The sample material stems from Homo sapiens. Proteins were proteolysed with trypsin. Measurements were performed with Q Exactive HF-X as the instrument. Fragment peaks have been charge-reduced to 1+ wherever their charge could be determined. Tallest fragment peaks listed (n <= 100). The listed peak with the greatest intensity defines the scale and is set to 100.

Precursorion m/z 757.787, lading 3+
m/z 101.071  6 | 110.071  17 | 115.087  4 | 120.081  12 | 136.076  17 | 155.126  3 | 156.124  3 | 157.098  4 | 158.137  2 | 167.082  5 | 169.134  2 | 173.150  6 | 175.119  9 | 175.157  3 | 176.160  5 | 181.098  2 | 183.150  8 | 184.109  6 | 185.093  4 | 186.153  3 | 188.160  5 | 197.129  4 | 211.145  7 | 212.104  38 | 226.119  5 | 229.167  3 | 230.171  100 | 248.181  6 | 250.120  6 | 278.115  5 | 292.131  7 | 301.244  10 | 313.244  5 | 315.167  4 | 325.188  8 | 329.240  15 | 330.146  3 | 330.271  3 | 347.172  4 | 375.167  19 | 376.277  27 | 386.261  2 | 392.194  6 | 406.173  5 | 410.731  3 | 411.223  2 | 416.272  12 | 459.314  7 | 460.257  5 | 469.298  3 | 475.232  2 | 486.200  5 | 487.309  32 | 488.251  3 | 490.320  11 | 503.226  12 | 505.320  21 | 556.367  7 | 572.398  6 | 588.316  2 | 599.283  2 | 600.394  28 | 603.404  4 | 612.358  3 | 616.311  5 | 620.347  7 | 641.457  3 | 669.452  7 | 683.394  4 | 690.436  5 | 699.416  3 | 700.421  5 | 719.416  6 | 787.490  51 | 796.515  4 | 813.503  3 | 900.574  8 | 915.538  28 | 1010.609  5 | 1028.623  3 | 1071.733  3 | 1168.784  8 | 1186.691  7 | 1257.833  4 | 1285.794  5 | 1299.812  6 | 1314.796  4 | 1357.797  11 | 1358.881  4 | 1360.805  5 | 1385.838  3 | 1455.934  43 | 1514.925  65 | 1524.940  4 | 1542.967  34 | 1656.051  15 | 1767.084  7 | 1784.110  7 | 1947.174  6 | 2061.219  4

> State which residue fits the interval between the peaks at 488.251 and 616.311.
The spacing of 128.060 matches glutamine (Q), whose residue mass is 128.059.

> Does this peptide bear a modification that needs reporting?
Yes. Present: a TMT 6/10/11-plex tag on K10 and a TMT 6/10/11-plex tag on K16.

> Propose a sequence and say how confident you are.
  IPNYQLSPTK(+229.16)LPSINK(+229.16): 99%

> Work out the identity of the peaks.
imm Q 101.071, imm Y 136.076, a2 183.150, b2 211.145, intact tag 230.171, int(SIN) 315.167, b3 325.188, int(PNY) 375.167, y1 376.277, int(NYQ) 406.173, a4 460.257, b4 488.251, y2 490.320, int(PNYQ) 503.226, int(PTK(+229.16)) 556.367, int(TK(+229.16)L) 572.398, a5 588.316, b5-NH3 599.283, y3 603.404, b5 616.311, int(PTK(+229.16)L) 669.452, y4 690.436, y5 787.490, y6 900.574, y7 1257.833, y8 1358.881, y9 1455.934, y10 1542.967, y11 1656.051, y12-NH3 1767.084, y12 1784.110, y13 1947.174, y14 2061.219